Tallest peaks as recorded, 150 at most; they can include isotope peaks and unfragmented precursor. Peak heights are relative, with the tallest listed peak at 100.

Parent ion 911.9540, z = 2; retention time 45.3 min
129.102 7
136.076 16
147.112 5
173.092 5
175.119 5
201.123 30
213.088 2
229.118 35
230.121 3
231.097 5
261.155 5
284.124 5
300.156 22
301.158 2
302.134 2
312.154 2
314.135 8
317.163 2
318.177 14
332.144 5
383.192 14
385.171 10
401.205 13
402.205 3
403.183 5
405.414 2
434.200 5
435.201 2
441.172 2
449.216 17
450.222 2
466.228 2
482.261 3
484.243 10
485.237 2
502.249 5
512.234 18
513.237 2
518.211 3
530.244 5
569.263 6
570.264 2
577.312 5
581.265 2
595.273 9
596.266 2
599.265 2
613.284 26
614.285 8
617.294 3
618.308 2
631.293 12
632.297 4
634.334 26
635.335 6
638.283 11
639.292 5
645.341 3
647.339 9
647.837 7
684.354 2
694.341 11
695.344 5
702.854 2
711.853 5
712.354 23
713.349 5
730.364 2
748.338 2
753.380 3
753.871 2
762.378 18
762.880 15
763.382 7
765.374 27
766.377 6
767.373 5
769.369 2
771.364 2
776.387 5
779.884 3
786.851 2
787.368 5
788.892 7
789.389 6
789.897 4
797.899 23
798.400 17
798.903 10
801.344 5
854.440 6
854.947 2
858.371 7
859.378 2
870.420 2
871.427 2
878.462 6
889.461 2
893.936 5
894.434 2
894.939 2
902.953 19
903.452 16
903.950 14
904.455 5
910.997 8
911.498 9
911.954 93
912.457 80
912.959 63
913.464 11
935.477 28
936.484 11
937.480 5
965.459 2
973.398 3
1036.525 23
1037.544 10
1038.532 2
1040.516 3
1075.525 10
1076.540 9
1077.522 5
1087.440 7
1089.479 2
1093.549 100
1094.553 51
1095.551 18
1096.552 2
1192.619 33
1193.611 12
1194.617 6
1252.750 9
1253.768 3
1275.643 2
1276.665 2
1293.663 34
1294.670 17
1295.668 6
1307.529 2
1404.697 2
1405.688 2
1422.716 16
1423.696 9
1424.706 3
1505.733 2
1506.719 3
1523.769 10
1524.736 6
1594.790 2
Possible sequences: {"DIATETVGTGIMGKMGNK": 0.99}
Modified residues: none
Calculated mass: 1821.8965 Da
Mass error: -1.7 ppm
Intensity explained: 80%
Neutral mass: 1821.893 Da
Interpreted peaks: 1093.549 [y11]; 911.954 [p^2]; 912.457 [p^2+i]; 912.959 [p^2+2i]; 1094.553 [y11+i]; 229.118 [b2]; 1293.663 [y13]; 1192.619 [y12]; 201.123 [a2]; 935.477 [y9]; 765.374 [y7]; 634.334 [y6]; 613.284 [b6-H2O]; 797.899 [y16^2]; 712.354 [b7-H2O]; 1036.525 [y10]; 300.156 [b3]; 902.953 [p-H2O^2]; 762.378 [y15^2]; 512.234 [b5-H2O]; 1095.551 [y11+2i]; 449.216 [y4]; 1294.670 [y13+i]; 798.400 [y16^2+i]; 1422.716 [y14]; 903.452 [p-H2O^2+i]; 762.880 [y15^2+i]; 318.177 [y3]; 383.192 [b4-H2O]; 903.950 [p-H2O^2+2i]; 401.205 [b4]; 631.293 [b6]; 936.484 [y9+i]; 913.464 [p^2+3i]; 1523.769 [y15]; 798.903 [y16^2+2i]; 647.339 [y13^2]; 314.135 [internal TET-H2O]; 614.285 [b6-H2O+i]; 647.837 [y13^2+i]; 763.382 [y15^2+2i]; 129.102 [y1-H2O]; 788.892 [y16-H2O^2]; 789.389 [y16-H2O^2+i]; 854.440 [y17^2]; 878.462 [y8]; 1295.668 [y13+2i]; 766.377 [y7+i]; 635.335 [y6+i]; 231.097 [internal TE]; 332.144 [internal TET]; 530.244 [b5]; 261.155 [y2]; 577.312 [y5]; 147.112 [y1]; 904.455 [p-H2O^2+3i]; 173.092 [internal AT]; 937.480 [y9+2i]; 284.124 [internal ATE-H2O]; 502.249 [a5]; 403.183 [internal ATET]; 711.853 [y14^2]; 632.297 [b6+i]; 789.897 [y16-H2O^2+2i]; 230.121 [b2+i]; 1506.719 [y15-NH3]; 402.205 [b4+i]; 1040.516 [b11-H2O]; 213.088 [internal TE-H2O]; 769.369 [b8-H2O]; 1405.688 [y14-NH3]; 317.163 [internal MGK]; 513.237 [b5-H2O+i]; 702.854 [y14-H2O^2]; 730.364 [b7]; 748.338 [y7-NH3]; 1594.790 [y16]; 753.871 [y15-NH3^2]; 871.427 [b9-H2O+i]; 1505.733 [b15]; 302.134 [internal ATE]; 870.420 [b9-H2O]; 301.158 [b3+i]; 1275.643 [y13-H2O]; 854.947 [y17^2+i]; 450.222 [y4+i]; 1096.552 [y11+3i]; 1404.697 [y14-H2O]

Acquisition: Derived from Homo sapiens. The digestion used trypsin. Precursor fragmentation: HCD.